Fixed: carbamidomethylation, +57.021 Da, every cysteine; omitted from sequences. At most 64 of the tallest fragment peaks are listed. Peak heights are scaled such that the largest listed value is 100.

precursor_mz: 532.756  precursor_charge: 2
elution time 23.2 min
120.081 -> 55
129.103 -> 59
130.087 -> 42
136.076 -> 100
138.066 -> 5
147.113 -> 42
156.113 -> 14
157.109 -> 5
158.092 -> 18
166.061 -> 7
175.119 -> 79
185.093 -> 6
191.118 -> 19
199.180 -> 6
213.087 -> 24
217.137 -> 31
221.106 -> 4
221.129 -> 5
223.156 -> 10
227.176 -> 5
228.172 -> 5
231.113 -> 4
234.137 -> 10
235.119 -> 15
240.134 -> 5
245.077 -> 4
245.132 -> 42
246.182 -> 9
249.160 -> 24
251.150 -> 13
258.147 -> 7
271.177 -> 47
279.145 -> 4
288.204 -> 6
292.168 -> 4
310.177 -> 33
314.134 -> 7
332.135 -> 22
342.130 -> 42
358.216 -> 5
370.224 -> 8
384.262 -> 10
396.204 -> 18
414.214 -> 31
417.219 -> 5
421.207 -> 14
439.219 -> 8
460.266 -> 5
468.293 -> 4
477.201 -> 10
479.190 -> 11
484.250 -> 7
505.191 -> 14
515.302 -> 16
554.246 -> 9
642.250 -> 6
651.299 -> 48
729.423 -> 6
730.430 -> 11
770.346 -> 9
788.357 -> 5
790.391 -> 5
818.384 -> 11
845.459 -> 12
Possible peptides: {"YLHPDEYK": "99%"}
Elemental formula: C50H69N11O15 | Share of listed intensity explained: 45% | Bonds covered: 6 of 7 | Protein match: GTP pyrophosphokinase (relA, B4EUF3) | Stretches of unproven order: Y1-L2
Assigned peaks:
- y1-H2O, 129.103
- y1-NH3, 130.087
- imm. Y, 136.076
- y1, 147.113
- a2, 249.160
- y2-H2O, 292.168
- y2, 310.177
- int. PDE, 342.130
- b3-H2O, 396.204
- b3, 414.214
- y3-H2O, 421.207
- y3, 439.219
- int. HPDE, 479.190
- int. PDEY, 505.191
- y4, 554.246
- y5, 651.299
- y6-H2O, 770.346
- y6, 788.357

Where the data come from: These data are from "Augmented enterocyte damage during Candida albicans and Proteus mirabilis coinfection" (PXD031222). Species in the dataset: Candida albicans and Proteus mirabilis HI4320. Recorded for this sample: strain: HI4320; medium: KBM cell culture medium; treatment: none (unconditioned medium); time: 5 h. Digestion was done with trypsin. Data acquired on Q Exactive HF.